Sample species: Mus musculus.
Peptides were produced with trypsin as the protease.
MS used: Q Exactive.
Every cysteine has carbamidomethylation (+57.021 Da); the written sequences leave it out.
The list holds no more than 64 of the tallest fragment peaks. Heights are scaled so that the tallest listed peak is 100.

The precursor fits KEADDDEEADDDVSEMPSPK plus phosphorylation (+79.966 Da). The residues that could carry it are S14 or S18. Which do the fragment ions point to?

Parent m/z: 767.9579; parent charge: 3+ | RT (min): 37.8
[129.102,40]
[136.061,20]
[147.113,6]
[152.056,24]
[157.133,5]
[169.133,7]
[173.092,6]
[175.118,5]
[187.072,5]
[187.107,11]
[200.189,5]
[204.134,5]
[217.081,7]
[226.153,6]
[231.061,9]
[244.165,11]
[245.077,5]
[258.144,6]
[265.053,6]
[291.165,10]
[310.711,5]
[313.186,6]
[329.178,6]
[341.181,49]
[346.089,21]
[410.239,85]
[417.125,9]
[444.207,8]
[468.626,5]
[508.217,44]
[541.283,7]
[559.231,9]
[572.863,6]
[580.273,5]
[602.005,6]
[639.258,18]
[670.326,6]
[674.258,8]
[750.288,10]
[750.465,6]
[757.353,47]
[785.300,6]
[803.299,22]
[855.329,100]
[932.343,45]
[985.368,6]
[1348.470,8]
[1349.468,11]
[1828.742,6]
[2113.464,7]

The modification is located at S18, i.e. KEADDDEEADDDVSEMPS(ph)PK. The ion evidence from y4 at 508.217 and y5 at 639.258 matches a modified S18 and not a modification on S14.

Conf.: 0.99
Fragment matches: 855.329 is y7 | 410.239 is y4-98 | 757.353 is y7-98 | 932.343 is b8 | 508.217 is y4 | 129.102 is y1-18 | 803.299 is b7 | 346.089 is internal DDD | 639.258 is y5 | 1349.468 is b12 M+1 | 187.107 is internal VS | 244.165 is y2 | 750.288 is y13(2+) | 417.125 is internal ADDD | 231.061 is internal DD | 559.231 is b5 | 444.207 is b4 | 674.258 is b6 | 1348.470 is b12 | 541.283 is y5-98 | 217.081 is internal SE | 258.144 is b2 | 985.368 is b9-18 | 147.113 is y1 | 785.300 is b7-18 | 329.178 is b3 | 670.326 is y6-98 | 226.153 is y2-18 | 313.186 is y3-98 | 187.072 is internal AD | 245.077 is internal DE